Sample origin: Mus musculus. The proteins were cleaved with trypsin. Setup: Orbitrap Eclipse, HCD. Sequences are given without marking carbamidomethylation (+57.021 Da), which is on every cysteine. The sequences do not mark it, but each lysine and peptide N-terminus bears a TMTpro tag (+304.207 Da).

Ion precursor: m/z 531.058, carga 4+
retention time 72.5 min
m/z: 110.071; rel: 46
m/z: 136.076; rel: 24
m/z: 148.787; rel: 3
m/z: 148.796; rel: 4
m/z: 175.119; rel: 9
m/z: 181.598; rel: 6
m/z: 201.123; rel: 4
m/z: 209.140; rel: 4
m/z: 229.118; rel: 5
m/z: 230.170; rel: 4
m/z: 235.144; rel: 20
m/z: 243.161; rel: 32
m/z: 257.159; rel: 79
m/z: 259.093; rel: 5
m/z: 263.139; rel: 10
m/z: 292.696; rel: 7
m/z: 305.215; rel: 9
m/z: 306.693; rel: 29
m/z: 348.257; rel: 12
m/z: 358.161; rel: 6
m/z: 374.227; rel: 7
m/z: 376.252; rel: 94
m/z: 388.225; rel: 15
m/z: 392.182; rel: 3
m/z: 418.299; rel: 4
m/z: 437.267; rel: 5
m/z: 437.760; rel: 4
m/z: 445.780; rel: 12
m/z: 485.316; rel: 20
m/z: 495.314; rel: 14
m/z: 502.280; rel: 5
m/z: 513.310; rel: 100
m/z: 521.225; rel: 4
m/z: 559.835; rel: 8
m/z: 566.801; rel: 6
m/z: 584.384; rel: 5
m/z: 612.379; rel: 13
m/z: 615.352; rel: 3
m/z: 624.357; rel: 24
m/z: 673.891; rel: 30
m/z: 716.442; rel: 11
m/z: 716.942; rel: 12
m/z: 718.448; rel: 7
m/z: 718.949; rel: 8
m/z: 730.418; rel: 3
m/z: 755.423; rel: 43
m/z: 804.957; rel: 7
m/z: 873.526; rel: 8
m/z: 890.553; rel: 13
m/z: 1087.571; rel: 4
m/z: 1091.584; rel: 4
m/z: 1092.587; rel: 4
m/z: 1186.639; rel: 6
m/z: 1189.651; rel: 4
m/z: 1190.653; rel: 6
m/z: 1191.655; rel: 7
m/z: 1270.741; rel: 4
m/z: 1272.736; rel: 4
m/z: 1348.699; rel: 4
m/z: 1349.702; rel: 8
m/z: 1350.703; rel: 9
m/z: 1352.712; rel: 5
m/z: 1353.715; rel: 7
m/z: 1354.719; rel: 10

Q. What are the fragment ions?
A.
- 175.12: y(1)
- 890.55: y(4)
- 445.78: y(4)^2+
- 495.31: y(5)^2+
- 559.84: y(6)^2+
- 624.36: y(7)^2+
- 673.89: y(8)^2+
- 755.42: y(9)^2+
- 804.96: y(10)^2+
- 376.25: b(1)
- 513.31: b(2)
- 257.16: b(2)^2+
- 612.38: b(3)
- 306.69: b(3)^2+
- 388.23: b(4)^2+
- 437.76: b(5)^2+
- 502.28: b(6)^2+
- 566.80: b(7)^2+
- 873.53: y(4)-17
- 437.27: y(4)-17^2+
- 615.35: y(7)-18^2+
- 348.26: a(1)
- 485.32: a(2)
- 584.38: a(3)
- 201.12: int(VE-28)
- 229.12: int(VE)
- 235.14: int(VY-28)
- 259.09: int(EE)
- 263.14: int(VY)
- 358.16: int(VEE)
- 392.18: int(YVE)
- 521.23: int(YVEE)
- 716.44: int(PWK)
- 110.07: Imm-H
- 136.08: Imm-Y
- 305.22: whole tag

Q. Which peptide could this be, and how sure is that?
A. AHVYVEEVPWKR
Certainty: very strong

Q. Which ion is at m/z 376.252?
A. m/z 376.252 is due to b(1), that is, the first residue (A), charge 1+.